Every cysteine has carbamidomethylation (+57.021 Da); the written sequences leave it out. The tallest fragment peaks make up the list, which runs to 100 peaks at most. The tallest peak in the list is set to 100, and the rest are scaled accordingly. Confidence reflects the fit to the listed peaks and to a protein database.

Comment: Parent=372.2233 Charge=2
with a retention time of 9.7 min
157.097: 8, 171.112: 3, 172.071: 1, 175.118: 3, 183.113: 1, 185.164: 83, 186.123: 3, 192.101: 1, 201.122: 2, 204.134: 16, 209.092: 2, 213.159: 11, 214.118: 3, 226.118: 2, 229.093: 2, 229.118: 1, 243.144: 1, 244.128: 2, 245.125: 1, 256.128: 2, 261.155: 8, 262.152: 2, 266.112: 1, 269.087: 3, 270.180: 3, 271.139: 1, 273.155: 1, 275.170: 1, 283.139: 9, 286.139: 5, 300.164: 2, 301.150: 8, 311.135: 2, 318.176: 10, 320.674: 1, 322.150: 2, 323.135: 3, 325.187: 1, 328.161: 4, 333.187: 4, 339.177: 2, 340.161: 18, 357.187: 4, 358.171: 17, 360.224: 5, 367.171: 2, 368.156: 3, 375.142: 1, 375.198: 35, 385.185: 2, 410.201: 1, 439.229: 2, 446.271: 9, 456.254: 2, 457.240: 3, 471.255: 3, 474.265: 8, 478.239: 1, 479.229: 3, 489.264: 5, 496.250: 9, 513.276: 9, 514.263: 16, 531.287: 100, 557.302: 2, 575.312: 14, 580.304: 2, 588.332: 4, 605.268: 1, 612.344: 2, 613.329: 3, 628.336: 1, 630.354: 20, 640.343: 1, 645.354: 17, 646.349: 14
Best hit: LVGVGNGK, high, 99%
Modified residues: none; Formula: C32H58N10O10; Explained intensity: 65%; Backbone bonds with an ion: 6 of 7; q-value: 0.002; Protein match: Ras-related protein SEC4 (SEC4, P07560); Residues: 189-196; Precursor neutral mass: 742.432 Da; Order not fixed by the main ion series: G7-K8
Peak labels:
  157.10 internal VG
  172.07 internal GN
  185.16 a2
  186.12 y2-H2O
  204.13 y2
  213.16 b2
  214.12 internal GVG
  229.09 internal GNG
  270.18 b3
  271.14 internal VGN
  300.16 y3-H2O
  301.15 y3-NH3
  318.18 y3
  328.16 internal GVGN
  357.19 y4-H2O
  358.17 y4-NH3
  375.20 y4
  457.24 y5-NH3
  474.27 y5
  514.26 y6-NH3
  531.29 y6
  580.30 b7-NH3
  613.33 y7-NH3
  630.35 y7
Probably mixed in: VAELASR (2+), giving b2 171.11, y1 175.12, y2 262.15, y3 333.19, y4 446.27, y5 575.31, y6 646.35

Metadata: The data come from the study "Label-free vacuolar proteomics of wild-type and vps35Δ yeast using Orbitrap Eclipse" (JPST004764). Species: Saccharomyces cerevisiae. Conditions of this sample: strain: BY4741; material: isolated vacuoles; genotype: vps35 deletion; time: stationary phase. Digestion: trypsin. Fragmentation by HCD; spectra measured on Orbitrap Eclipse.